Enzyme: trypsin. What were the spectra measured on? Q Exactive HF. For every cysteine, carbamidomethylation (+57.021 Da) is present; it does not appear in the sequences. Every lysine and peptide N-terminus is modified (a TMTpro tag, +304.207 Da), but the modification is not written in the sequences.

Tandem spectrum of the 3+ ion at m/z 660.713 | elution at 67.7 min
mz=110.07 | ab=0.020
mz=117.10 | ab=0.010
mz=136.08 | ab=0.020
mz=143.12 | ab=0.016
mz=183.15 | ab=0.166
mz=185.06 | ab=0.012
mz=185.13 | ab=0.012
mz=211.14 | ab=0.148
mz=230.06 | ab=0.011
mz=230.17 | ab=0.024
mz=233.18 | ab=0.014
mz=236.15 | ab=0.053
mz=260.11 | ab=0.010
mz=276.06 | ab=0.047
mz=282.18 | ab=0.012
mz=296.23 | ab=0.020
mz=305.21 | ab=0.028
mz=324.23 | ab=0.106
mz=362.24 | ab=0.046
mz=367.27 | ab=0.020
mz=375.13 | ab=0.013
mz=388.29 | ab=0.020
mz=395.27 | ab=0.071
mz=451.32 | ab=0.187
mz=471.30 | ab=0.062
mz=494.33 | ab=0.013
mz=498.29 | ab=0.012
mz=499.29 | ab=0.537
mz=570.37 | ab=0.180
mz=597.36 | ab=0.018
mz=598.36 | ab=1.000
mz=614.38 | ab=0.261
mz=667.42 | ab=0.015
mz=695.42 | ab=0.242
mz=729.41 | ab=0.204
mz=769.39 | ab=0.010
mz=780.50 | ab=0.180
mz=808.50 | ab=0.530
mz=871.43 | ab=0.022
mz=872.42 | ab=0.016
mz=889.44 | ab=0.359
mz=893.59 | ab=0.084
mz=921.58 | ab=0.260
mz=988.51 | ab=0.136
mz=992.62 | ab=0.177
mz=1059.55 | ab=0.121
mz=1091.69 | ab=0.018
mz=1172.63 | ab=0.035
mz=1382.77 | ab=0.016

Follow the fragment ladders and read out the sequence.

Precursor record: m/z 660.713 | charge 3+ | neutral mass 1979.117 Da.

y-ion series, C-terminus onward, starting at 19.018 (water plus a proton):
y1 451.32: +432.30 = K(+304.21)
y2 614.38: +163.06 = Y
y3 729.41: +115.03 = D
y4 889.44: +160.03 = C(+57.02)
y5 988.51: +99.07 = V
y6 1059.55: +71.04 = A
y7 1172.63: +113.08 = L/I
y9 1382.77: +210.14 = a gap consistent with L/I + P
Remaining mass between the last y ion and MH+: 597.35 = a gap consistent with H + R, after taking off the terminal +304.21

The b series is read from the N-terminus and starts from a proton (1.007):
b1 362.24: +361.23 = G with the terminal +304.21
b2 499.29: +137.05 = H
b3 598.36: +99.07 = V
b4 695.42: +97.06 = P
b5 808.50: +113.08 = L/I
b6 921.58: +113.08 = L/I
b7 992.62: +71.04 = A
b8 1091.69: +99.07 = V

The peptide matched here is GHVPLLAVCDYK; its mass is calculated as 1979.116 Da. Note that the steps do not separate L from I.

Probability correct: 0.99
Fragment annotation: 110.07 (immonium H) | 136.08 (immonium Y) | 183.15 (int. PL-28) | 185.13 (int. LA) | 211.14 (int. PL) | 260.11 (int. VC) | 276.06 (int. CD) | 305.21 (tag ion) | 324.23 (int. PLL) | 362.24 (b1) | 375.13 (int. VCD) | 395.27 (int. PLLA) | 451.32 (y1) | 471.30 (a2) | 494.33 (int. PLLAV) | 499.29 (b2) | 570.37 (a3) | 597.36 (y2-17) | 598.36 (b3) | 614.38 (y2) | 667.42 (a4) | 695.42 (b4) | 729.41 (y3) | 780.50 (a5) | 808.50 (b5) | 871.43 (y4-18) | 872.42 (y4-17) | 889.44 (y4) | 893.59 (a6) | 921.58 (b6) | 988.51 (y5) | 992.62 (b7) | 1059.55 (y6) | 1091.69 (b8) | 1172.63 (y7) | 1382.77 (y9)